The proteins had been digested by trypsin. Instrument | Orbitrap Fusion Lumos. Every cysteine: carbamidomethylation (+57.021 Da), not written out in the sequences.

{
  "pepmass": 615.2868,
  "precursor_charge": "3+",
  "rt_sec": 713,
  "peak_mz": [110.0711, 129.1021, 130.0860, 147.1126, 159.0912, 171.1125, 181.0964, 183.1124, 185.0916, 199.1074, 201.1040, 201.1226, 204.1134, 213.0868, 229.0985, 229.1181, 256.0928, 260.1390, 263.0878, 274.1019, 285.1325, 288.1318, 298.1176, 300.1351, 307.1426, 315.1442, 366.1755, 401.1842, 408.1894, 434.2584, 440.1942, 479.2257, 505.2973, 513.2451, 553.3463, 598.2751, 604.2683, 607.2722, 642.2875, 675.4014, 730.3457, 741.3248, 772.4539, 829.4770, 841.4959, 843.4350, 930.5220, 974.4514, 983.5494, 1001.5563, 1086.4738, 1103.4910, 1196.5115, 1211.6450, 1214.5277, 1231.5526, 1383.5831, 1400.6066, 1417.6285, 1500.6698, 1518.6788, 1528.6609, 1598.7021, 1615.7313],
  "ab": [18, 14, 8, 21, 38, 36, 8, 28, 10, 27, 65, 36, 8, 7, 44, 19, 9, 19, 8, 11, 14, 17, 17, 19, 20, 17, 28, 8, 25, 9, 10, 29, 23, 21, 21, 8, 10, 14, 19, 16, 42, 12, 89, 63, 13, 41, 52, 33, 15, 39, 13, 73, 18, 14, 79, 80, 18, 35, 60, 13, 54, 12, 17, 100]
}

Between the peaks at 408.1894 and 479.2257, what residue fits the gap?
The difference is 71.0363, which corresponds to alanine (A), residue mass 71.0371.

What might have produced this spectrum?
* LDPTWQEMLNHATCK, almost certain

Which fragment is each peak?
147.1126 y1; 307.1426 y2; 408.1894 y3; 479.2257 y4; 974.4514 y8; 1103.4910 y9; 1231.5526 y10; 1417.6285 y11; 1518.6788 y12; 1615.7313 y13; 229.1181 b2; 129.1021 y1-H2O; 130.0860 y1-NH3; 598.2751 y5-H2O; 300.1351 y5-NH3^2+; 1086.4738 y9-NH3; 1214.5277 y10-NH3; 607.2722 y10-H2O^2+; 1400.6066 y11-NH3; 1500.6698 y12-H2O; 1598.7021 y13-NH3; 201.1226 a2; 171.1125 int PT-CO; 181.0964 int PT-H2O; 185.0916 int DP-CO; 199.1074 int PT; 213.0868 int DP; 260.1390 int TW-CO; 288.1318 int TW; 315.1442 int WQ; 513.2451 int PTWQ; 642.2875 int PTWQE; 110.0711 Imm-H; 159.0912 Imm-W

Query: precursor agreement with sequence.
Calculation gives m/z 615.2870, hence an error of -0.4 ppm.

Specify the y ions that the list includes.
y1, y2, y3, y4, y8, y9, y10, y11, y12 and y13.

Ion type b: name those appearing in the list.
b2.